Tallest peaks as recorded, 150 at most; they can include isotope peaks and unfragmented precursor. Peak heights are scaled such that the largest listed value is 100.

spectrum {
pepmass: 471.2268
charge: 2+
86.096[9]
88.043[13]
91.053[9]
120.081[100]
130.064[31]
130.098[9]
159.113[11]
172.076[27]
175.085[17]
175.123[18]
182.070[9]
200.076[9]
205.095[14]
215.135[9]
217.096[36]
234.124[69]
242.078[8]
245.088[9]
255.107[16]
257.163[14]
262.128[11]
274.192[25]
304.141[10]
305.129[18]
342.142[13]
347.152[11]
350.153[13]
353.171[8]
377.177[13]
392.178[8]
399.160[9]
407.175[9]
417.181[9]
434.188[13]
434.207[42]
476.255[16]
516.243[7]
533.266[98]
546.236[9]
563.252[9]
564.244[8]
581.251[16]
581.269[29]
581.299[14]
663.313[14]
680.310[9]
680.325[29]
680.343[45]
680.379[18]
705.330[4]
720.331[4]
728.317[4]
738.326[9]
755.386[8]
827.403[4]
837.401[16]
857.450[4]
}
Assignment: NFFGSDRV - 99%
Modifications: none
Chemical formula: C42H60N12O13
Precursor mass error: -1.3 ppm
Share of listed intensity explained: 39%
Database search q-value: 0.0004
Protein: Succinate dehydrogenase iron-sulfur subunit (sdhB, P08066)
Protein positions: 246-253
Organism: Bacillus subtilis
Neutral mass: 940.439 Da
Stretches of unproven order: S5-D6, R7-V8
Peak assignments: [(120.081, "imm F"), (533.266, "y5"), (234.124, "a2"), (680.343, "y6"), (274.192, "y2"), (476.255, "y4"), (257.163, "y2-NH3"), (663.313, "y6-NH3"), (245.088, "b2-NH3"), (516.243, "y5-NH3"), (827.403, "y7")]

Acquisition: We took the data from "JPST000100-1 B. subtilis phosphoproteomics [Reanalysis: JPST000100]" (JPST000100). The sample originates from Bacillus subtilis. Peptides were generated by digestion with trypsin. Analysis was carried out on TripleTOF 5600.